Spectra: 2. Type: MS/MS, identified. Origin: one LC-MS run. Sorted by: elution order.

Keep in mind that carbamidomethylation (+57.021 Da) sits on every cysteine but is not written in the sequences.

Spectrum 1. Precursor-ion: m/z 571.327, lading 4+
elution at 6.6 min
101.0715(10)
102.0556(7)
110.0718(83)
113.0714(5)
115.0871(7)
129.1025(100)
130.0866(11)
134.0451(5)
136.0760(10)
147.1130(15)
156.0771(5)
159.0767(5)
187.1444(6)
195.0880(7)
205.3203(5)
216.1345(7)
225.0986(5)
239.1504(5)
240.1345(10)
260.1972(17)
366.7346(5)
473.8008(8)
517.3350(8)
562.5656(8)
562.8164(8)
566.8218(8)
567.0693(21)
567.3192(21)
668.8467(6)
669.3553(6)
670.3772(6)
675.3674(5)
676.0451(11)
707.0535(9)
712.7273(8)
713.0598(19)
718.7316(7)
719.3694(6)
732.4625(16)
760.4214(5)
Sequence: KQYSKKDKNTDTLSKKELK
Estimated confidence: near certain, 99%
Close rivals: none
Marked peaks:
101.0715: imm. Q
102.0556: imm. E
129.1025: y1-H2O+
130.0866: y1-NH3+
136.0760: imm. Y
147.1130: y1+
239.1504: b2-H2O+
240.1345: b2-NH3+
260.1972: y2+
366.7346: y6++
473.8008: y8++
517.3350: y4+
566.8218: p-H2O++++
567.0693: p-NH3++++
567.3192: p-NH3++++ isotope
668.8467: b11++
676.0451: y17+++
712.7273: b18+++
713.0598: b18+++ isotope
718.7316: y18+++
719.3694: b12++
732.4625: y6+
760.4214: y13++

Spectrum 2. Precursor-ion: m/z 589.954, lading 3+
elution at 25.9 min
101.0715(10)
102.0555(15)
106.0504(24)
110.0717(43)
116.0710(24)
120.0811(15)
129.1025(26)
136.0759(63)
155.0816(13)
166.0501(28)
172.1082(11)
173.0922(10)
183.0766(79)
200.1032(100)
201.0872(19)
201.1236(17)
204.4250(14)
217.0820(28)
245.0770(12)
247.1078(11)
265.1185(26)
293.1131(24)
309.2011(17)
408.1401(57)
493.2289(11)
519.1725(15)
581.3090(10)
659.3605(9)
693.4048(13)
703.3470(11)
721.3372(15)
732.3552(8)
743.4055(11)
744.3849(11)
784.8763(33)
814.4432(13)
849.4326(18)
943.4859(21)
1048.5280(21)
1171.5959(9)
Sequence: AQYEDIAQKSKAEAES
Estimated confidence: very likely, 90%
Close rivals: none
Marked peaks:
101.0715: imm. Q
102.0555: imm. E
106.0504: y1+
136.0759: imm. Y
172.1082: a2+
173.0922: internal-AE-CO
183.0766: b2-NH3+
200.1032: b2+
201.0872: internal-AE
217.0820: y2-H2O+
245.0770: internal-ED
265.1185: internal-YE-CO
293.1131: internal-YE
408.1401: internal-YED
581.3090: y11++
703.3470: y13++
721.3372: y7+
784.8763: y14++
849.4326: y8+
1048.5280: y10+

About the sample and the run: This one is from Homo sapiens. Conditions of this sample: strain: HEK293; material: cells; method: SILAC labelling; fraction: 01. Peptide fragmentation: HCD.